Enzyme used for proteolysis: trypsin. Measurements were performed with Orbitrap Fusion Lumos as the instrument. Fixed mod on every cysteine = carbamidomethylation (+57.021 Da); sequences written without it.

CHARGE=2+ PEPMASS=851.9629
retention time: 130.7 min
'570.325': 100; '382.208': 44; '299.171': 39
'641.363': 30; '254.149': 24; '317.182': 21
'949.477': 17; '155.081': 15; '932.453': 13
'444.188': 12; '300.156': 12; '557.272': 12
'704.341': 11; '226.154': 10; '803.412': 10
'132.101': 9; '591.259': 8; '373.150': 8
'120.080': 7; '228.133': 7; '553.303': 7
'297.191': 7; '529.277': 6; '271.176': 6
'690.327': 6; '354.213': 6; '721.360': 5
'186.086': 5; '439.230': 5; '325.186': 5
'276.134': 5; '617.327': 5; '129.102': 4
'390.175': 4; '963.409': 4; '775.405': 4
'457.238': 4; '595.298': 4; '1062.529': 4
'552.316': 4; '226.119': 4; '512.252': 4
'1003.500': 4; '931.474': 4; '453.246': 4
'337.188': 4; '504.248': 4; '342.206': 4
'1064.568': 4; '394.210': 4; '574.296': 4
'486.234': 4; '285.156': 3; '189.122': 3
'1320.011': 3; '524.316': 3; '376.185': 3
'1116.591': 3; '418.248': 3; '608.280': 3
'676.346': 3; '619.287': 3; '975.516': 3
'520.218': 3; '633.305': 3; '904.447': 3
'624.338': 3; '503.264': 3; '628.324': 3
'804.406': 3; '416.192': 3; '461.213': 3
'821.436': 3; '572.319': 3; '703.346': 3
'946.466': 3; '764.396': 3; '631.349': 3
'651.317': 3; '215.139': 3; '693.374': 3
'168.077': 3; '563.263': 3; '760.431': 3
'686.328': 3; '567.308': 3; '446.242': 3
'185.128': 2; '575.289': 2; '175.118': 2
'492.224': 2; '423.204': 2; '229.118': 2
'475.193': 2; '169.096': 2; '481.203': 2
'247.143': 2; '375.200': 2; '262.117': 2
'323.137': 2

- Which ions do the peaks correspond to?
  - 120.08: immonium F
- 132.10: y1
- 155.08: internal-PG
- 169.10: internal-AP
- 185.13: b2
- 186.09: internal-AN
- 189.12: y2
- 226.12: internal-APG
- 228.13: internal-VQ
- 229.12: internal-VE
- 247.14: internal-FV
- 254.15: internal-PGV
- 262.12: internal-NF
- 271.18: a3
- 276.13: internal-FGA
- 285.16: internal-GVQ
- 299.17: b3
- 300.16: y3-17
- 317.18: y3
- 325.19: internal-APGV
- 375.20: internal-GAFV
- 376.19: internal-FVE
- 382.21: internal-PGVQ
- 390.18: internal-ANFG
- 418.25: a4
- 423.20: internal-FGAF
- 439.23: internal-PGVQG
- 446.24: b4
- 486.23: b5-17
- 503.26: b5
- 553.30: y6-17
- 557.27: b6-17
- 570.33: y6
- 574.30: b6
- 624.34: y7-17
- 641.36: y7
- 693.37: a7
- 703.35: b7-18
- 704.34: b7-17
- 721.36: b7
- 803.41: b8-17
- 931.47: b9-18
- 932.45: b9-17
- 949.48: b9
- 1116.59: b11-17

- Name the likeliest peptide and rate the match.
  #1 LANFGAFVEIAPGVQGL, 0.99

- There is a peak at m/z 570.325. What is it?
  It is y6 at m/z 570.325: the last 6 residues (PGVQGL), charge 1+.

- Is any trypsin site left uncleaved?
  None were missed.

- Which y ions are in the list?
  y1, y2, y3, y6 and y7.